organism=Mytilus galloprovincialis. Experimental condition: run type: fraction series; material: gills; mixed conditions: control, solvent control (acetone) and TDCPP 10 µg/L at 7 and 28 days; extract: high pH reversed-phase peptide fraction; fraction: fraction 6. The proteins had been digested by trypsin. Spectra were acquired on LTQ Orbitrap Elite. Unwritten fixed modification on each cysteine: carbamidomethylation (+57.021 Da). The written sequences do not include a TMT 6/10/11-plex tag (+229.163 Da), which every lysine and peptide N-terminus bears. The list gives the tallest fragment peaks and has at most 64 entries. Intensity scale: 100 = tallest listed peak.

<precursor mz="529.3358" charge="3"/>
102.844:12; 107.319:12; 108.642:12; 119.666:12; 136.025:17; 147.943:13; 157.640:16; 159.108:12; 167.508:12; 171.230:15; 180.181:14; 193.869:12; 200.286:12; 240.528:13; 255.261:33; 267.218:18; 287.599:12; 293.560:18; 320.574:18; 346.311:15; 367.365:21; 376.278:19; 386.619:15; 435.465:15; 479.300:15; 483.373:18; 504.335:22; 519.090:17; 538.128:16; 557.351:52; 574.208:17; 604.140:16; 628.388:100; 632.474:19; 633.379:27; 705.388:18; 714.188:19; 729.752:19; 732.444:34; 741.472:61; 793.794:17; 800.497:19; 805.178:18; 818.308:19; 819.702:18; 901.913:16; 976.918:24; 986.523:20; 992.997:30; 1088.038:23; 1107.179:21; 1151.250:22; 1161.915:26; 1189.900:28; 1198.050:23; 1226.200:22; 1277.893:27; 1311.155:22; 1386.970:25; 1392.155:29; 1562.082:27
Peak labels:
y(1): 376.28
y(2): 504.34
b(3): 557.35
b(4): 628.39
y(3): 633.38
y(4): 732.44
b(5): 741.47
Peptide: DVLAILVEQK
Est. probability: 0.99
Theoretical neutral mass: 1584.9856 Da
Precursor mass error: -0.0 ppm
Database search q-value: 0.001
Protein's organism: Mytilus galloprovincialis
Measured neutral mass: 1584.986 Da